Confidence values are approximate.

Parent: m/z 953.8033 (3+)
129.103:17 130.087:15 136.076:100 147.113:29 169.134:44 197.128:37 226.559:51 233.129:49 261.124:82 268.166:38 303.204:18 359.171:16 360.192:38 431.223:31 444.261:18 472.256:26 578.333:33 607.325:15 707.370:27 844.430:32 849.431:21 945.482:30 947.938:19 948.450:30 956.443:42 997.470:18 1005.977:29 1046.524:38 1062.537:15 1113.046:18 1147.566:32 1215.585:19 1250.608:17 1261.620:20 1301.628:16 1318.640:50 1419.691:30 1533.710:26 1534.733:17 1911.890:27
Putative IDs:
#1 YPVAGFTIVGGTYNTGNTTTHEFGAGVK, 99%
PTMs: none; Formula: C129H191N33O41; Explained intensity: 85%; Cleavages seen: 19 of 27; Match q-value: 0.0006; Protein: Uncharacterized protein (CBS1_07155, A0AAE5XCQ6); Position in protein: 171-198; Observed mass: 2858.388 Da; Order not shown by the fragments: Y1-P2, G5-F6, G10-Y13, F23-A25, G26-V27
Fragment ions: 129.10 = y1-H2O, 130.09 = y1-NH3, 136.08 = Y immonium, 147.11 = y1, 169.13 = int(PV-CO), 197.13 = int(PV), 233.13 = a2, 261.12 = b2, 268.17 = int(PVA), 303.20 = y3, 360.19 = b3, 431.22 = b4, 472.26 = int(PVAGF), 578.33 = y6, 707.37 = y7, 844.43 = y8, 945.48 = y9, 947.94 = y19-NH3++, 956.44 = y19++, 997.47 = y20-NH3++, 1005.98 = y20++, 1046.52 = y10, 1062.54 = y21++, 1113.05 = y22++, 1147.57 = y11, 1250.61 = y25++, 1261.62 = y12, 1301.63 = y13-NH3, 1318.64 = y13, 1419.69 = y14, 1533.71 = y15, 1911.89 = y19

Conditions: Source organism: Fervidobacterium changbaicum. Comparative shotgun proteomics of the thermophilic bacterium Fervidobacterium changbaicum CBS-1 grown anaerobically on chicken feather or glucose as sole carbon source. Cellular proteome and exoproteome were analysed to find enzymes involved in feather keratin degradation. Protease for the digest: trypsin. Recorded on Orbitrap Exploris 480.